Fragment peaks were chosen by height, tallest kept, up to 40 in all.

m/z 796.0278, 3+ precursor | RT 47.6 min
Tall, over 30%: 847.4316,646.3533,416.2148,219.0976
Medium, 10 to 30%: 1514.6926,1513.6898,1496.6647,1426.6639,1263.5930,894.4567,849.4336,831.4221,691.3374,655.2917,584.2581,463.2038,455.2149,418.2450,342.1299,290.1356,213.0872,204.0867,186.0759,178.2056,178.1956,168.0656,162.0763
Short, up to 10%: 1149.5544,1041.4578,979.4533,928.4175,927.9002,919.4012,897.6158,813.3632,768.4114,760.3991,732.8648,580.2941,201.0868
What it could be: {"DKVNYAGVSTNNYSPDELEAAE": "90%"}
Elemental formula: C101H152N26O41; Calculated mass: 2385.0608 Da; Explained intensity: 43%; Cleavages seen: 9 of 21; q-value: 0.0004; Residues whose order the peaks leave open: D1-A6, G7-V8, S9-N11, P15-E17, L18-E19, A21-E22
Peak assignments:
- 201.0868: y2-H2O
- 219.0976: y2
- 290.1356: y3
- 342.1299: internal PDE
- 455.2149: internal PDEL
- 584.2581: internal PDELE
- 655.2917: internal PDELEA
- 691.3374: b6
- 847.4316: b8
- 919.4012: b17-NH3²⁺
- 927.9002: b17²⁺
- 1149.5544: b11
- 1263.5930: b12
- 1426.6639: b13
- 1496.6647: b14-NH3
- 1513.6898: b14
- 1514.6926: b14 M+1

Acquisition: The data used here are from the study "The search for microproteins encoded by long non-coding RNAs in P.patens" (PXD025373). Species of origin: Physcomitrium patens. Peptidomic mass spectrometry of the moss Physcomitrella patens was used to validate translation of small open reading frames predicted in long non-coding RNAs. The peptides went into the measurement without being digested by a protease. Data were collected with HCD fragmentation on Q Exactive HF.